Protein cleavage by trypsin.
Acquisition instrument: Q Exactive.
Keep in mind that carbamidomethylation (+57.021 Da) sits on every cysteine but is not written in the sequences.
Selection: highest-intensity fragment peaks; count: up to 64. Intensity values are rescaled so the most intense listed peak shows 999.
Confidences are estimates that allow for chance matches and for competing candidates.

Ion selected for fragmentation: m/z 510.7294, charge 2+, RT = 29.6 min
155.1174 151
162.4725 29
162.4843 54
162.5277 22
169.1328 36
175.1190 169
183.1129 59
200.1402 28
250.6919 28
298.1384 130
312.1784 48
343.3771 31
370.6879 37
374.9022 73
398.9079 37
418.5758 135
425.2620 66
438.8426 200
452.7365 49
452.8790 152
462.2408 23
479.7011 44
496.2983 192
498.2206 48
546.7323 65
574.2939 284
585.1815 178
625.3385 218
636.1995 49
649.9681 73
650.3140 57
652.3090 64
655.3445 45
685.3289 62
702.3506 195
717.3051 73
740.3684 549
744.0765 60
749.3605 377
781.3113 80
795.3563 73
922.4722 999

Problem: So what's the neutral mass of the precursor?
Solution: With 1.00728 as the proton mass, (m/z − 1.00728) × 2 = 1019.444 Da.

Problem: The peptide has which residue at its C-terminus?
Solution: R = arginine.

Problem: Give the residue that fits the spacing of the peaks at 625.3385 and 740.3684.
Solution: The gap equals 115.0299 and corresponds to aspartate (D), which has a residue mass of 115.0269.

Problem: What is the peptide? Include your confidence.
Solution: S(+79.97)IDEALHR
Match confidence: 0.99
Other possibilities: none

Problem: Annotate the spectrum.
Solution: y6 = 740.37, y5 = 625.34, y4 = 496.30, y1 = 175.12, b3-H3PO4 = 298.14, y3 = 425.26, b2-H3PO4 = 183.11, y2 = 312.18, b5-H3PO4 = 498.22, y6++ = 370.69

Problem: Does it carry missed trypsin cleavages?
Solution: Missed cleavages: none.